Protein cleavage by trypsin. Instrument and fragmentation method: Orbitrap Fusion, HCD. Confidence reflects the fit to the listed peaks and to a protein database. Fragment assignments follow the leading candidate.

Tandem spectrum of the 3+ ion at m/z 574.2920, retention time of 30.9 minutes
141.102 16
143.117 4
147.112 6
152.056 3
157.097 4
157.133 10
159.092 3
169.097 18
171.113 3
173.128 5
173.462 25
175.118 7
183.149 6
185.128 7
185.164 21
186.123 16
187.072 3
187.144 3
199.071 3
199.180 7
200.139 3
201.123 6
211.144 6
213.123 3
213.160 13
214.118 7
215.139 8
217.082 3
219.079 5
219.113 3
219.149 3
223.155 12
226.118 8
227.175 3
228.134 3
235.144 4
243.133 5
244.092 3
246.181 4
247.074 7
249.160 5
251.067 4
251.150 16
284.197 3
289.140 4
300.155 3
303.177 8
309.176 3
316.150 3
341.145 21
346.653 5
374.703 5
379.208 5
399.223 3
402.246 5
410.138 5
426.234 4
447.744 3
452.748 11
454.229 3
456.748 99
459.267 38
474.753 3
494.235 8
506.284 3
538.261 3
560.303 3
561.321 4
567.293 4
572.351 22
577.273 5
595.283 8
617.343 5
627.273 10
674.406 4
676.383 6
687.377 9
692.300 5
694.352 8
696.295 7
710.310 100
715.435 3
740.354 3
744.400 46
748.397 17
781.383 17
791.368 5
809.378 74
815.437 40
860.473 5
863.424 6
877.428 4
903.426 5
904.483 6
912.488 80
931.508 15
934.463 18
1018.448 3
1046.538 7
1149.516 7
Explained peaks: y1 175.12; y3 303.18; y4 402.25; y5 459.27; y6 572.35; y7 687.38; y8 744.40; y9 815.44; y10 912.49; y10^2+ 456.75; y11^2+ 506.28; b2 251.15; b4 379.21; b5 494.24; b6 595.28; b7 710.31; b8 809.38; b12 1149.52; y10-18^2+ 447.74; b6-18 577.27; b6-18^2+ 289.14; b7-18 692.30; b7-18^2+ 346.65; b8-18 791.37; a2 223.16; a8 781.38; internal-PA-28 141.10; internal-IG-28 143.12; internal-GV 157.10; internal-PA 169.10; internal-IG 171.11; internal-AD 187.07; internal-DT-18 199.07; internal-GVG 214.12; internal-DT 217.08; internal-PAG 226.12; internal-VGA 228.13; internal-GAD 244.09; internal-TDV 316.15; internal-PAGD 341.15; internal-PAGDI 454.23
Candidate: HIGADTDVPAGDIGVGAR (99%)
Modified residues: none
Molecular formula: C72H117N23O26
Mass error: +0.1 ppm
Bond coverage: 14 of 17
Neutral mass: 1719.854 Da